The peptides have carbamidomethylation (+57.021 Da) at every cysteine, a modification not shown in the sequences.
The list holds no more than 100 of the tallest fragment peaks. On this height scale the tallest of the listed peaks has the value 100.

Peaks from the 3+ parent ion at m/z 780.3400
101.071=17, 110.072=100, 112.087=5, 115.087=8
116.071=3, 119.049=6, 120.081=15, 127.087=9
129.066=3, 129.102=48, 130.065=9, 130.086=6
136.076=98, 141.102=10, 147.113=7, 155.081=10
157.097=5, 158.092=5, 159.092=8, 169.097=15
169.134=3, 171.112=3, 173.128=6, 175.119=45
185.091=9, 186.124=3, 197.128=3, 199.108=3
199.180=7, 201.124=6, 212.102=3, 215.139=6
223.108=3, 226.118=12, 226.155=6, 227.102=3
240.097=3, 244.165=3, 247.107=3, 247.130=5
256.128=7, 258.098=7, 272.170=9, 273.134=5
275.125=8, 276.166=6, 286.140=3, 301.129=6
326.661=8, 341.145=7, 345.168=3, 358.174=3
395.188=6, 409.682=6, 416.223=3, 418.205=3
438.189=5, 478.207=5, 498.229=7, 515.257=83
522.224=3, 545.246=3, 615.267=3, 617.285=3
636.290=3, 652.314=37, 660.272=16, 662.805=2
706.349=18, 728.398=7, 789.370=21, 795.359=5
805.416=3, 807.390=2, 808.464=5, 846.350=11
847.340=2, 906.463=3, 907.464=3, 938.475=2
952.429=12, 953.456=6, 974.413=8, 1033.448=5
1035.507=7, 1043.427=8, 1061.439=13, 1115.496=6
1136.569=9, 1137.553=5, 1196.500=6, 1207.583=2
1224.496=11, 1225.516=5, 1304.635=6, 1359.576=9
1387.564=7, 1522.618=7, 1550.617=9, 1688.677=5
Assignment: [Gln->pyro-Glu]-QYNRDWQSYYYHHPQDR - very strong
Modified residues: cyclisation to pyroglutamate on the N-terminus; Molecular formula: C106H135N31O31; Precursor mass error: +1.8 ppm; Intensity explained: 61%; Cleavages seen: 12 of 16; From protein: Heterogeneous nuclear ribonucleoprotein U-like protein 2 (HNRNPUL2, Q1KMD3); Species: Homo sapiens; Precursor neutral mass: 2337.998 Da
Labelled peaks: Imm-Q at 101.071 | Imm-H at 110.072 | Imm-R-NH3 at 112.087 | Imm-Y at 136.076 | y1-NH3 at 158.092 | Imm-W at 159.092 | y1 at 175.119 | int(PQ) at 226.118 | a2 at 247.107 | int(HH-CO) at 247.130 | int(YH-CO) at 273.134 | int(HH) at 275.125 | int(YH) at 301.129 | y5++ at 326.661 | int(PQD) at 341.145 | y6++ at 395.188 | y3 at 418.205 | int(YHH) at 438.189 | y4-NH3 at 498.229 | y4 at 515.257 | b8-H2O++ at 522.224 | b4 at 545.246 | y5 at 652.314 | b5 at 660.272 | y6 at 789.370 | b6 at 846.350 | y7 at 952.429 | b7 at 974.413 | a8 at 1033.448 | b8-H2O at 1043.427 | b8 at 1061.439 | y8 at 1115.496 | a9 at 1196.500 | b9 at 1224.496 | a10 at 1359.576 | b10 at 1387.564 | b11 at 1550.617

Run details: The sample derives from Homo sapiens. Sample details: material: peripheral blood mononuclear cells; treatment: untreated control; extract: nuclear proteins; method: Q Exactive LC-MS/MS. enzyme=trypsin. Which fragmentation method? HCD.